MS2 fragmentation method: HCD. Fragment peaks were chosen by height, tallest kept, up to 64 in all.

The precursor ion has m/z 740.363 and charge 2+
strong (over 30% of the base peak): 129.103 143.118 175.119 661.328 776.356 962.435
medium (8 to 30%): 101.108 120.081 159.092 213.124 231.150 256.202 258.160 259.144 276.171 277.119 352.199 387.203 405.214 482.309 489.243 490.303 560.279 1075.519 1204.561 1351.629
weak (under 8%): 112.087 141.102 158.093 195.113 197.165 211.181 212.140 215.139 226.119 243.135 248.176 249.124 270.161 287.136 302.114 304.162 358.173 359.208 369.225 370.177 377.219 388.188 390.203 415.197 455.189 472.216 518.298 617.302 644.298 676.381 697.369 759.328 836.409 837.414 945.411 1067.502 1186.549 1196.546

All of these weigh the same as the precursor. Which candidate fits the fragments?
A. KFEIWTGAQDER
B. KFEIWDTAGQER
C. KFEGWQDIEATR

B
Count the b and y ions that match: 10 for A, 13 for B and 6 for C.

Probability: 0.99
What each peak is: {"a1+": 101.11, "Imm-R-NH3": 112.09, "Imm-F": 120.08, "y1-NH3+": 158.09, "Imm-W": 159.09, "y1+": 175.12, "int. EI-CO": 215.14, "int. EI": 243.14, "a2+": 248.18, "int. FE-CO": 249.12, "b2-H2O+": 258.16, "b2-NH3+": 259.14, "b2+": 276.17, "int. FE": 277.12, "y2-NH3+": 287.14, "int. WD": 302.11, "y2+": 304.16, "int. TAGQ": 358.17, "a3+": 377.22, "b3-H2O+": 387.20, "b3-NH3+": 388.19, "int. FEI": 390.20, "b3+": 405.21, "y3-NH3+": 415.20, "y4-NH3+": 472.22, "y4+": 489.24, "a4+": 490.30, "b4+": 518.30, "y5+": 560.28, "y6-NH3+": 644.30, "y6+": 661.33, "y7-NH3+": 759.33, "y7+": 776.36, "y8-NH3+": 945.41, "y8+": 962.44, "y9+": 1075.52, "y10-H2O+": 1186.55, "y10+": 1204.56, "y11+": 1351.63}